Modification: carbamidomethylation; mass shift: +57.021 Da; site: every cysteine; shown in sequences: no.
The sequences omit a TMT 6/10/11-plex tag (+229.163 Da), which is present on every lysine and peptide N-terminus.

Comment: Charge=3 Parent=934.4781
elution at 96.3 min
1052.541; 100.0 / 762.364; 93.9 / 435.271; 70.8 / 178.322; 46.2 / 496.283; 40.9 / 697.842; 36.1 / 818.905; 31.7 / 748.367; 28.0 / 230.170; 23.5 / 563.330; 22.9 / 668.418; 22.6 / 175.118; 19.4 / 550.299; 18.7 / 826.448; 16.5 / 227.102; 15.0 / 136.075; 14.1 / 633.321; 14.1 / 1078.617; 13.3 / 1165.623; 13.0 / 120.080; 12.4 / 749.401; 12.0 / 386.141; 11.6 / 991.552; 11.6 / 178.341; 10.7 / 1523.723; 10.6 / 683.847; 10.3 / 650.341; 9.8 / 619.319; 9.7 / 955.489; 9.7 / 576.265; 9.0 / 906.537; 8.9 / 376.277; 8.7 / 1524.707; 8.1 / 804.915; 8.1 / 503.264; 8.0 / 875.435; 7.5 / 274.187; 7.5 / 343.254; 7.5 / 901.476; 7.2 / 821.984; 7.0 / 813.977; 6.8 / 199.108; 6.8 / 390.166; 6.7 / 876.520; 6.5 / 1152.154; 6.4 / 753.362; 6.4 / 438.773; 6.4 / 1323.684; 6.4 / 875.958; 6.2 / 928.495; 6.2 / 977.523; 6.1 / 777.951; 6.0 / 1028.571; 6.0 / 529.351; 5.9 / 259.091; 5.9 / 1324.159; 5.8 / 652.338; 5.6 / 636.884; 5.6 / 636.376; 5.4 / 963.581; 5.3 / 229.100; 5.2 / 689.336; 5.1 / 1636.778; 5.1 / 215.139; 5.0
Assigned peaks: 175.118 (y1 +R); 435.271 (y3 +FI); 550.299 (y4 +N[+0.9840]); 826.448 (y6 +YL); 955.489 (y7 +E); 1052.541 (y8 +P); 1165.623 (y9 +I); 438.773 (b5^2); 991.552 (b6 +D); 496.283 (b6^2); 633.321 (b8^2 +NC); 697.842 (b9^2 +E); 1523.723 (b10 +E); 762.364 (b10^2); 818.905 (b11^2 +L); 689.336 (b9-NH3^2); 753.362 (b10-H2O^2); 199.108 (int PE-CO); 227.102 (int PE); 259.091 (int EE); 390.166 (int PEY); 120.080 (imm(F)); 136.075 (imm(Y)); 230.170 (cleaved tag)
Call: RVFIMDNCEELIPEYLN[+0.9840]FIR (almost certain, 99%)
Chemical formula: C124[13C]4H198N29[15N]O36S2 | Precursor error: -0.2 ppm | Bonds covered: 12 of 19 | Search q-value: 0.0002 | Order not fixed by the main ion series: R1-M5, N7-C8, Y15-L16, F18-I19

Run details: The sample analysed here came from Homo sapiens. Sample conditions: material: cultured cells. Peptides were generated by digestion with trypsin. The spectra come from Orbitrap Fusion Lumos, and fragmentation was by HCD.